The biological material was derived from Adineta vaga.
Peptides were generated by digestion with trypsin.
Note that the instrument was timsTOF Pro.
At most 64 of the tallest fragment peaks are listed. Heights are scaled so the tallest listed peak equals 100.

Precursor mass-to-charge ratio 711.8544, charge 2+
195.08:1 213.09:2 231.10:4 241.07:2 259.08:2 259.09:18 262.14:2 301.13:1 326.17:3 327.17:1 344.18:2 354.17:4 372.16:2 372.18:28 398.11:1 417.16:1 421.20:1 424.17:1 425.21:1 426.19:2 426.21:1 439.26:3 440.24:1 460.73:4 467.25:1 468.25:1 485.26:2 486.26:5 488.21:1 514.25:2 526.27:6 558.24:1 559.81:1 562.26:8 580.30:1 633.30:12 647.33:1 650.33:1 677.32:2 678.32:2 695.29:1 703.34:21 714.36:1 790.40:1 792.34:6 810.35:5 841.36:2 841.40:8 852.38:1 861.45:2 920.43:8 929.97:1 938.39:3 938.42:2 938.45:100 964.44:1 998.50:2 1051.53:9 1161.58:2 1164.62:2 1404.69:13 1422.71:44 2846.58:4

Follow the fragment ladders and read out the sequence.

The precursor ion (m/z 711.8544, charge 2+) has a neutral mass of 1421.694 Da.

y ladder as read from the C-terminus, with water plus a proton (19.018) as the base:
y2 262.14: +243.12 = tentatively D + K, or R + S, order unknown
y3 425.21: +163.07 = Y
y4 562.26: +137.05 = H
y5 633.30: +71.04 = A
y7 841.40: +208.10 = tentatively A + H, order unknown
y8 938.45: +97.05 = P
y9 1051.53: +113.08 = L/I
y10 1164.62: +113.09 = L/I
Between the last y ion and the whole peptide (MH+): 258.08 = perhaps E + E

For the b series, read from the N-terminus and start from a proton (1.007):
b2 259.09: +258.08 = perhaps E + E
b3 372.18: +113.09 = L/I
b4 485.26: +113.08 = L/I
b 790.40: +305.14 = unidentified residues
b 861.45: +71.05 = A
b 998.50: +137.05 = H
b 1161.58: +163.08 = Y
Subtracting water and the last b ion from MH+: 243.11 = tentatively D + K, or G + W, order unknown

Partial sequence: [gap 258.08]LLP[gap 208.10]AHY[gap 243.12]. Mass does not tell L from I, so L stands for either.

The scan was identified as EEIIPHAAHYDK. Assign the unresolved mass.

EE weighs 258.085, for the gap of 258.08.
HA weighs 208.096, for the gap of 208.10.
DK weighs 243.122, for the gap of 243.12.
The whole peptide comes to 1421.694 Da, against 1421.694 measured.

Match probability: 99%
Annotated peaks:
231.10  a2
259.09  b2
262.14  y2
301.13  int(HY)
344.18  a3
354.17  b3-H2O
372.18  b3
421.20  y7++
425.21  y3
460.73  y8-H2O++
467.25  b4-H2O
485.26  b4
514.25  int(PHAAH)
526.27  y9++
562.26  y4
633.30  y5
647.33  y11++
677.32  int(PHAAHY)
703.34  precursor-NH3++
790.40  b7
841.40  y7
861.45  b8
920.43  y8-H2O
938.45  y8
998.50  b9
1051.53  y9
1161.58  b10
1164.62  y10
1422.71  precursor